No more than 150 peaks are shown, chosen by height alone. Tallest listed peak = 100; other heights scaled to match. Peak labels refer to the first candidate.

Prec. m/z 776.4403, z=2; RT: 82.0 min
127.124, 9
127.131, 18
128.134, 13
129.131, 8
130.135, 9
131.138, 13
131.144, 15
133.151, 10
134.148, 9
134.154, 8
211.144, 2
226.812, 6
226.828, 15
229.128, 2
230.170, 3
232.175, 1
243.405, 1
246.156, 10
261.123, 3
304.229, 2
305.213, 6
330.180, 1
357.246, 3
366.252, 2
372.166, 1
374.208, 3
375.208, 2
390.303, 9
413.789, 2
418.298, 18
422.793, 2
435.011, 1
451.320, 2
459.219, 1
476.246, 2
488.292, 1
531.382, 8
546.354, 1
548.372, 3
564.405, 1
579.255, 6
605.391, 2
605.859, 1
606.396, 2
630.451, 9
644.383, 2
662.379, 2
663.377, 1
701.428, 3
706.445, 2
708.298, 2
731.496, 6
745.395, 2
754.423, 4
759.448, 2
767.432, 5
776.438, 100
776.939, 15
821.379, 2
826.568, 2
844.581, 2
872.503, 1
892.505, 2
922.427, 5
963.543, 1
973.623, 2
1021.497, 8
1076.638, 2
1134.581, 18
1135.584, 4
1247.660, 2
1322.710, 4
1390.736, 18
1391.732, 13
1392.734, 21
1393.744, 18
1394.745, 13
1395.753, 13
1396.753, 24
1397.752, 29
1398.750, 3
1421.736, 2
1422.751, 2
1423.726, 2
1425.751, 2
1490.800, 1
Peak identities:
y2 246.156
y4 476.246
y5 579.255
y6 708.298
y7 821.379
y8 922.427
y9 1021.497
y10 1134.581
b1 418.298
b2 531.382
b3 630.451
b4 731.496
b5 844.581
b6 973.623
b7 1076.638
y2-NH3 229.128
y4-NH3 459.219
b5-H2O 826.568
a1 390.303
precursor-H2O++ 767.432
precursor++ 776.438
whole tag 305.213
reporter 127.124
reporter 127.131
reporter 128.134
reporter 129.131
reporter 130.135
reporter 131.138
reporter 131.144
reporter 133.151
reporter 134.148
reporter 134.154
precursor++ 13C 776.939
y10 13C 1135.584
Best candidate: (+304.21)-IIVTLECTEAR
Est. probability: 99%
Formula: C61[13C]7H119N15[15N]2O21S
Theoretical neutral mass: 1550.8663 Da
Mass error: -0.1 ppm
Explained intensity: 59%
Bond coverage: 8 of 10
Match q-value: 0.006
Stretches of unproven order: T8-E9, A10-R11

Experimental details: The enzyme used for digestion was trypsin. The data come from Orbitrap Fusion Lumos.